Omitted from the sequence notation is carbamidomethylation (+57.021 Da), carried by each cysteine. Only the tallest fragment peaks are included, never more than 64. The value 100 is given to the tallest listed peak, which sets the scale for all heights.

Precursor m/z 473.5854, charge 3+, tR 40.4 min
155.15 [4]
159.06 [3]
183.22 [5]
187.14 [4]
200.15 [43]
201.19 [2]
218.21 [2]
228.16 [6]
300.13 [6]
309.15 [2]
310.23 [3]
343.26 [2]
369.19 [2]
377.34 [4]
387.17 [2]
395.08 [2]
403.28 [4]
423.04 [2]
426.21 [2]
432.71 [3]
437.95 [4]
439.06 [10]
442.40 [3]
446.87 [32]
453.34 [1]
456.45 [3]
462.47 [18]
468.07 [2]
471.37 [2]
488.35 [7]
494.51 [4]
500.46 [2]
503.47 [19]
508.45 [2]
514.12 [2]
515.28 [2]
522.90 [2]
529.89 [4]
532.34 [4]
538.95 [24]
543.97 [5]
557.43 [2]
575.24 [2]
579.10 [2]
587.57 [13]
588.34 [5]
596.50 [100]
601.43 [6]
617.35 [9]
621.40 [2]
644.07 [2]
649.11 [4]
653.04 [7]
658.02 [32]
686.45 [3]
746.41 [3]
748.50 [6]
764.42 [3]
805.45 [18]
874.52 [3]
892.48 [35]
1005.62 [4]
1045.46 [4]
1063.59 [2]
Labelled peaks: 200.15 -> a2, 228.16 -> b2, 403.28 -> y7(2+), 446.87 -> y8(2+), 471.37 -> y4-NH3, 488.35 -> y4, 503.47 -> y9(2+), 538.95 -> y10(2+), 587.57 -> y11-H2O(2+), 596.50 -> y11(2+), 617.35 -> y5, 653.04 -> y12(2+), 748.50 -> y6, 805.45 -> y7, 892.48 -> y8, 1005.62 -> y9
Best hit: NIDALSGMEGRKK, 99%
Monoisotopic mass: 1417.7347 Da
Precursor error: -0.3 ppm
Share of listed intensity explained: 64%
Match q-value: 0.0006
Protein: Troponin I, cardiac muscle (TNNI3, A0ABM5EI20)
Precursor neutral mass: 1417.734 Da
Residues whose order the peaks leave open: G10-K13

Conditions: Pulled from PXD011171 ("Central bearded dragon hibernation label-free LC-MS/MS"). Species of origin: Pogona vitticeps. Protease for the digest: trypsin. Data acquired on Orbitrap Fusion Lumos. The fragment scans are low resolution (about ±0.5 m/z).